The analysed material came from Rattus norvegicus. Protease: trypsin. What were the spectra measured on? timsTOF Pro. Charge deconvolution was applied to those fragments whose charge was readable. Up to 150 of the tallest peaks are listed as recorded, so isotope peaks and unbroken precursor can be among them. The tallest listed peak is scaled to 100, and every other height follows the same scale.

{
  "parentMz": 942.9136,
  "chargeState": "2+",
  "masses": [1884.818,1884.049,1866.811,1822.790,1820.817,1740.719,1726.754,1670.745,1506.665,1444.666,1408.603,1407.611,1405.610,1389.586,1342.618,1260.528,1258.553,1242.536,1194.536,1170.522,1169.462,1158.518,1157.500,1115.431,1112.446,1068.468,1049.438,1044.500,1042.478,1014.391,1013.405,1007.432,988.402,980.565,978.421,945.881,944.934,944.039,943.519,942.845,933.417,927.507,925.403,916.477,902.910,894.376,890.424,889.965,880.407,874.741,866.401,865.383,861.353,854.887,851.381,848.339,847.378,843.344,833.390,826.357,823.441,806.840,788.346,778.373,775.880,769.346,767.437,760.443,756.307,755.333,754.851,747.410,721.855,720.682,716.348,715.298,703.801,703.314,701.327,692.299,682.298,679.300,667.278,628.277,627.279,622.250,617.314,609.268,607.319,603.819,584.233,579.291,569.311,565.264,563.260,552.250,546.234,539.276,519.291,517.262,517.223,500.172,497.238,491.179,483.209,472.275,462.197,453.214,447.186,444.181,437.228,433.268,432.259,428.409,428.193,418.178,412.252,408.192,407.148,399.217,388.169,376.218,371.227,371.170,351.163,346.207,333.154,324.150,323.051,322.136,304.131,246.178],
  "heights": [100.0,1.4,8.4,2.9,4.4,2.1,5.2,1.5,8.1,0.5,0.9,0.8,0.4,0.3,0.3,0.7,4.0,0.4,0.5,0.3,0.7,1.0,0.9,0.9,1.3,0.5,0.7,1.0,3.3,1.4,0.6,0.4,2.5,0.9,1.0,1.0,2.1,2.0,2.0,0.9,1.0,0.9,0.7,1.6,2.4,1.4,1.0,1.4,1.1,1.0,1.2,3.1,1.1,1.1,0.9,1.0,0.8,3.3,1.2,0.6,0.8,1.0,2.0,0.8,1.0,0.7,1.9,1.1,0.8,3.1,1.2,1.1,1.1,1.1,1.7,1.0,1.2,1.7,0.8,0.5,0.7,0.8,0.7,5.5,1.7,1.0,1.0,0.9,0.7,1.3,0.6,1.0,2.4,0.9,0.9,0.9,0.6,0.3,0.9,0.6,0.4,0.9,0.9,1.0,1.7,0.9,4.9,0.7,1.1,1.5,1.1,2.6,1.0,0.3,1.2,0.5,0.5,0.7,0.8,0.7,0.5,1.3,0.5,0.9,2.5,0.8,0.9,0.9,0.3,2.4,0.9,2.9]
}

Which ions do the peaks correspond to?
246.178 is y2; 432.259 is y3; 462.197 is b5-H2O; 569.311 is y4; 609.268 is b6-H2O; 627.279 is b6; 703.314 is y10 2+; 716.348 is y5; 826.357 is y12-H2O 2+; 843.344 is b8; 854.887 is y13-H2O 2+; 988.402 is b9-H2O; 1042.478 is y7; 1157.500 is y8; 1169.462 is b10; 1258.553 is y9; 1405.610 is y10; 1506.665 is y11; 1726.754 is y13; 1884.818 is prec

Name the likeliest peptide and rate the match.
1) ASGYTFTDYYM(ox)HWVK: 0.99